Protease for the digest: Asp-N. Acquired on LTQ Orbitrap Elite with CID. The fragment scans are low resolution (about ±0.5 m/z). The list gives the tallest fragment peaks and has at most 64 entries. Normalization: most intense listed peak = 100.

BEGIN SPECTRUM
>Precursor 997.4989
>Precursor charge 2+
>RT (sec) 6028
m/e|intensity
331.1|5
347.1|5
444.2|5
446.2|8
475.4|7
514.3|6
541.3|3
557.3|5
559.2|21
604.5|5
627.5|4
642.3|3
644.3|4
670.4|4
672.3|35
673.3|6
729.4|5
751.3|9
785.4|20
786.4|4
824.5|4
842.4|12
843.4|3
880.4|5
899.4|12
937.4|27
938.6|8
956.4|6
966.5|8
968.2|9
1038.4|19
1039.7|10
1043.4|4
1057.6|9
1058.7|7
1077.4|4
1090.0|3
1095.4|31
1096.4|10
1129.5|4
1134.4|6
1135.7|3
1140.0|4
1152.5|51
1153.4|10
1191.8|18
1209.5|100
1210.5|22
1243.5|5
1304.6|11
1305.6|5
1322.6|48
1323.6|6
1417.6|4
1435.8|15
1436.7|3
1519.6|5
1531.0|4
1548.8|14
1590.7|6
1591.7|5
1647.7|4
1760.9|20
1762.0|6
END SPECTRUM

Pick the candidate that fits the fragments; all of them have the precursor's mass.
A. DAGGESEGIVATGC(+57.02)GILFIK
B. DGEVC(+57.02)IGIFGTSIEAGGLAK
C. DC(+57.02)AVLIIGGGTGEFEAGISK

The peptide is DC(+57.02)AVLIIGGGTGEFEAGISK (C). Ion matches (b and y): 1 for A, 1 for B and 27 for C.

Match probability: 99%
Peak identities: 446.2 -> b4, 475.4 -> y5, 541.3 -> b5-H2O, 559.2 -> b5, 644.3 -> a6, 672.3 -> b6, 673.3 -> b6 iso1, 751.3 -> y7, 785.4 -> b7, 786.4 -> b7 iso1, 842.4 -> b8, 843.4 -> b8 iso1, 880.4 -> y8, 899.4 -> b9, 937.4 -> y9, 956.4 -> b10, 1038.4 -> y10, 1057.6 -> b11, 1058.7 -> b11 iso1, 1077.4 -> y11-H2O, 1095.4 -> y11, 1134.4 -> y12-H2O, 1152.5 -> y12, 1153.4 -> y12 iso1, 1209.5 -> y13, 1210.5 -> y13 iso1, 1243.5 -> b13, 1304.6 -> y14-H2O, 1322.6 -> y14, 1323.6 -> y14 iso1, 1417.6 -> y15-H2O, 1435.8 -> y15, 1436.7 -> y15 iso1, 1519.6 -> b15, 1548.8 -> y16, 1590.7 -> b16, 1591.7 -> b16 iso1, 1647.7 -> b17, 1760.9 -> b18, 1762.0 -> b18 iso1